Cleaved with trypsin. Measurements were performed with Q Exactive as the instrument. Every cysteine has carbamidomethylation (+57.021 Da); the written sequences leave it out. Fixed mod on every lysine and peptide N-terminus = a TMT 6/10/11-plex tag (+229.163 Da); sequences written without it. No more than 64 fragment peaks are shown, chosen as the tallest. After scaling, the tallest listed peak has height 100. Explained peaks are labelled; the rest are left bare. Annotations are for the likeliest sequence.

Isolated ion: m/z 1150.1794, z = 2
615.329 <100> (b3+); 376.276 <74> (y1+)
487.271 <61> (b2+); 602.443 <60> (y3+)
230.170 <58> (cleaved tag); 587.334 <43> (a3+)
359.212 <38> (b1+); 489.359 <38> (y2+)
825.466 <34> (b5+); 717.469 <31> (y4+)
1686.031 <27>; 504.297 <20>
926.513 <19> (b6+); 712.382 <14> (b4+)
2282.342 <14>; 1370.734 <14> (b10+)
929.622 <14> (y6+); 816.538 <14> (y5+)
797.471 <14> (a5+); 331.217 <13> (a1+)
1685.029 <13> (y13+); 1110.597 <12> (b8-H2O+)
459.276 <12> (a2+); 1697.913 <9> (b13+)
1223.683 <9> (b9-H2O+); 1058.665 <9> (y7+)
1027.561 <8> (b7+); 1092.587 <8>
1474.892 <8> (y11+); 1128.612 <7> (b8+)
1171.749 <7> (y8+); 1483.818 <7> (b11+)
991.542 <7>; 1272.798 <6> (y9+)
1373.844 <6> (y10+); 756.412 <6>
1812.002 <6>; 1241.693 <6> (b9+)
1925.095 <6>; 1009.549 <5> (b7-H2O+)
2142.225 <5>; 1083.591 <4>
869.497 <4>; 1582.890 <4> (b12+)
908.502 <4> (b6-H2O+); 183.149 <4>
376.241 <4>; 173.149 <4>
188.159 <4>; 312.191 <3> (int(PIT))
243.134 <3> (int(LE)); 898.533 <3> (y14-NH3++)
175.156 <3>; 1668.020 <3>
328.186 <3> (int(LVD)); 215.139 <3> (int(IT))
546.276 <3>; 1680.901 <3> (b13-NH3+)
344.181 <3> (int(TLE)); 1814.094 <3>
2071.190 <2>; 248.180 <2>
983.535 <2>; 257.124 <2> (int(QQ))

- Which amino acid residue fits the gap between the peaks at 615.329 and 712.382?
  The gap amounts to 97.053; the matching residue is proline (P) at residue mass 97.053.

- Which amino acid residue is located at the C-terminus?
  K, that is, lysine.

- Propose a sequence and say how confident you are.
  EQQPITTTLELVDIIK
Probability: 0.99
Competing matches: none found